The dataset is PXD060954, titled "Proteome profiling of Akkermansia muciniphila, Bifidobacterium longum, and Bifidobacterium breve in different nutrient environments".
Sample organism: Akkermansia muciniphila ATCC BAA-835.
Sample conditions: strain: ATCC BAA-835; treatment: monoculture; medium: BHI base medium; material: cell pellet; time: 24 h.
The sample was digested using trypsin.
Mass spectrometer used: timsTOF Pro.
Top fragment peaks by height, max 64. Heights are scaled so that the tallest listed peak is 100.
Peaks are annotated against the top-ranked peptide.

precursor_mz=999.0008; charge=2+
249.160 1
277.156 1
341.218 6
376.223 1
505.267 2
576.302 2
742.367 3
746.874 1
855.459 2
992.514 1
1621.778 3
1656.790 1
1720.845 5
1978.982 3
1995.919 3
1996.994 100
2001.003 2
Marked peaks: 341.218 [y3]; 742.367 [y7]; 855.459 [y8]; 992.514 [y9]; 746.874 [y15^2+]; 1621.778 [y16]; 1720.845 [y17]; 277.156 [b2]; 376.223 [b3]; 505.267 [b4]; 576.302 [b5]; 1656.790 [b16]; 249.160 [a2]; 1996.994 [precursor]
Top hit: YLVEAGGSDLHLSEGQPPK
Estimated confidence: 90%
Mods: none
Elemental formula: C88H137N23O30
Precursor error: -1.6 ppm
Intensity explained: 94%
Backbone bonds with an ion: 8 of 18
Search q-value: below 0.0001
Protein's organism: Akkermansia muciniphila
Neutral mass: 1995.987 Da